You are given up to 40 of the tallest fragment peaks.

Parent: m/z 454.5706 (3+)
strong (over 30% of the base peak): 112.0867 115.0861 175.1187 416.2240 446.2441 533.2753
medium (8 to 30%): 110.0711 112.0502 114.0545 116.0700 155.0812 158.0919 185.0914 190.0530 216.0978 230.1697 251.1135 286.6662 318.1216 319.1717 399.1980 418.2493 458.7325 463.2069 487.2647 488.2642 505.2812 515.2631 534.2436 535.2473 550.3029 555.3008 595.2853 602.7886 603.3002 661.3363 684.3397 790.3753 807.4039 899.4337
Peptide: (+229.16)-SESQERPGSR, probability 0.99
Modified residues: a TMT 6/10/11-plex tag on the N-terminus
Molecular formula: C51[13C]4H93N18[15N]O21
Theoretical neutral mass: 1360.6898 Da
Precursor mass error: +0.1 ppm
Backbone bonds with an ion: 7 of 9
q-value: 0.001
Protein: La-related protein 1B (LARP1B, Q659C4)
Observed mass: 1360.690 Da
Stretches of unproven order: S1-E2, G8-S9
Explained peaks: [(112.0867, "immonium R-NH3"), (155.0812, "internal PG"), (158.0919, "y1-NH3"), (175.1187, "y1"), (216.0978, "internal SQ"), (230.1697, "whole tag"), (286.6662, "y5^2"), (319.1717, "y3"), (399.1980, "y4-NH3"), (416.2240, "y4"), (418.2493, "a2"), (446.2441, "b2"), (458.7325, "y8^2"), (505.2812, "a3"), (515.2631, "b3-H2O"), (533.2753, "b3"), (555.3008, "y5-NH3"), (661.3363, "b4"), (684.3397, "y6-NH3"), (790.3753, "b5"), (899.4337, "y8-NH3")]

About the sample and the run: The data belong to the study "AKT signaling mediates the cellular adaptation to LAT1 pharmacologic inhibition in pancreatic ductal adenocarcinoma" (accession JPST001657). Source species: Homo sapiens. The sample: strain: MIA PaCa-2; material: cells. Proteins were subjected to digestion with trypsin. Mass spectrometer: Q Exactive.